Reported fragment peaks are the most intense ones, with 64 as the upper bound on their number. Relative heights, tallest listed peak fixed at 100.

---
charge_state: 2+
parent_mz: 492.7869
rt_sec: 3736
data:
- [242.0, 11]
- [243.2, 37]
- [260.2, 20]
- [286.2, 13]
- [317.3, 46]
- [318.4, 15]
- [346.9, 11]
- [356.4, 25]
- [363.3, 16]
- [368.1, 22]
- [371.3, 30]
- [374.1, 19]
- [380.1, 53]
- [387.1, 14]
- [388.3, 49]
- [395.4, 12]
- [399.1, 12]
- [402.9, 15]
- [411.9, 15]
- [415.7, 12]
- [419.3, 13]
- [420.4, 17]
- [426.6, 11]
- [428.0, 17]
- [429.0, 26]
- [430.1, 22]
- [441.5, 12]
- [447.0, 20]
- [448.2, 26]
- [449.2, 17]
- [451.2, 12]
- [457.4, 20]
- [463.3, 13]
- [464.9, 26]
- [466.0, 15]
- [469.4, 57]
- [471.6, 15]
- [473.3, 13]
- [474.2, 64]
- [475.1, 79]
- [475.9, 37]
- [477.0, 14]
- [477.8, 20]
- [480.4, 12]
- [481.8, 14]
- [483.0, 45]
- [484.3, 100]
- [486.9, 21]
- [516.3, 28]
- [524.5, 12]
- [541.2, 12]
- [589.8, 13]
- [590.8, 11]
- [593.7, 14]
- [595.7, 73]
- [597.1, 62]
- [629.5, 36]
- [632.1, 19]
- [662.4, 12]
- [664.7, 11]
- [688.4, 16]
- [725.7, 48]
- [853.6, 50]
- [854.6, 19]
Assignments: 260.2: y2 +QL, 388.3: y3 +Q, 516.3: y4 +Q, 629.5: y5 +L, 243.2: b2 +LE, 356.4: b3 +I, 469.4: b4 +L, 725.7: b6 +QQ, 853.6: b7 +Q, 854.6: b7 isotope
Proposed sequence: LEILQQQL (confidence 99%)
Mods: none; Formula: C44H77N11O14; Theoretical neutral mass: 983.5651 Da; Error: -6.0 ppm; Share of listed intensity explained: 22%; Bond coverage: 6 of 7; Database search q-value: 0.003; Measured neutral mass: 983.559 Da; Termini: one end was not made by the enzyme; Order not fixed by the main ion series: L1-E2

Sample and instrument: The sample was prepared from Homo sapiens. Digested with trypsin. MS/MS on LTQ Orbitrap Velos, fragmentation by CID. Fragment m/z values are accurate only to about 0.5.